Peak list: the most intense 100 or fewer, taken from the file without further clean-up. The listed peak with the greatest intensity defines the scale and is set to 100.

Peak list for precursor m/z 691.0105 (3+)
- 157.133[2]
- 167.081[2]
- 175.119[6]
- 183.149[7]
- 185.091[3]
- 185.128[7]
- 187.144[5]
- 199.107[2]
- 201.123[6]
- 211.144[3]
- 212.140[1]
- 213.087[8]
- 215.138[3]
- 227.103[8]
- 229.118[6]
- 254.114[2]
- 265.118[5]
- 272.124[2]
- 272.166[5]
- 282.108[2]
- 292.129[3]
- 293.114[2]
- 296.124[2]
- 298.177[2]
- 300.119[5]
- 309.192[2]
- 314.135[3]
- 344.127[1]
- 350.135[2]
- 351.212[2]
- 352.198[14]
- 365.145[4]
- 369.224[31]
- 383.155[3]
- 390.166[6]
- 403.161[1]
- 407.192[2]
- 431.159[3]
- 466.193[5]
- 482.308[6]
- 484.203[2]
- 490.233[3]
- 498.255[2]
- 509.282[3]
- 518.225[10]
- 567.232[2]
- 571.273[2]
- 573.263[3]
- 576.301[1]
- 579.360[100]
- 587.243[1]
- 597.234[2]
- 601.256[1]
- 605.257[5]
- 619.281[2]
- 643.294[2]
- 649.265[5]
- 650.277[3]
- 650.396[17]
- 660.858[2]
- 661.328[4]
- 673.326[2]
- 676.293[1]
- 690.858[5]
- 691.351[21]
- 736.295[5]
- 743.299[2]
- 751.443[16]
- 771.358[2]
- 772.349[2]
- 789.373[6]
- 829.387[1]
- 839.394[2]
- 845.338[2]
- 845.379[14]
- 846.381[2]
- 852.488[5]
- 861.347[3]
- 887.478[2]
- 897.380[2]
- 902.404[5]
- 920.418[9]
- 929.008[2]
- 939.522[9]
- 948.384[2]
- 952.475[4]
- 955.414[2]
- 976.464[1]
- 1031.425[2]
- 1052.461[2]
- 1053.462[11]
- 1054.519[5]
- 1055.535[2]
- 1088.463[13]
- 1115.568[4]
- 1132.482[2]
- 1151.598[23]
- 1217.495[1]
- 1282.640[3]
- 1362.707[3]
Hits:
#1 LASPEYQMPDSTTAPLPPR (very strong)
Theoretical neutral mass: 2070.0092 Da; Share of listed intensity explained: 63%; Bond coverage: 12 of 18; Stretches of unproven order: L1-A2, S3-E5, Y6-Q7, P9-D10
Fragment assignments:
579.360	y5
369.224	y3
1151.598	y11
650.396	y6
751.443	y7
352.198	y3-NH3
518.225	PEYQ internal
920.418	b8
939.522	y9
227.103	PE internal
213.087	PD internal
183.149	PL-CO internal
185.128	b2
175.119	y1
789.373	b7
390.166	PEY internal
482.308	y4
265.118	EY-CO internal
649.265	PEYQM internal
300.119	PDS internal
852.488	y8
902.404	b8-H2O
185.091	SP internal
292.129	YQ internal
211.144	PL internal
431.159	MPDS internal
1282.640	y12
314.135	SPE internal
293.114	EY internal
772.349	b7-NH3
199.107	PE-CO internal
157.133	a2
282.108	PDS-H2O internal
351.212	y3-H2O
498.255	b5
167.081	SP-H2O internal
771.358	b7-H2O
296.124	SPE-H2O internal
576.301	y11²⁺
344.127	MPD internal

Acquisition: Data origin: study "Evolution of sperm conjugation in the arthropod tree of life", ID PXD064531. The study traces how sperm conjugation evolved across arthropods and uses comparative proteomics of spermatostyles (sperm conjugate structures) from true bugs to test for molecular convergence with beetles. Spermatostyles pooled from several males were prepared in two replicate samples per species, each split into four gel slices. For digestion, trypsin was used. The data come from Orbitrap Fusion Lumos.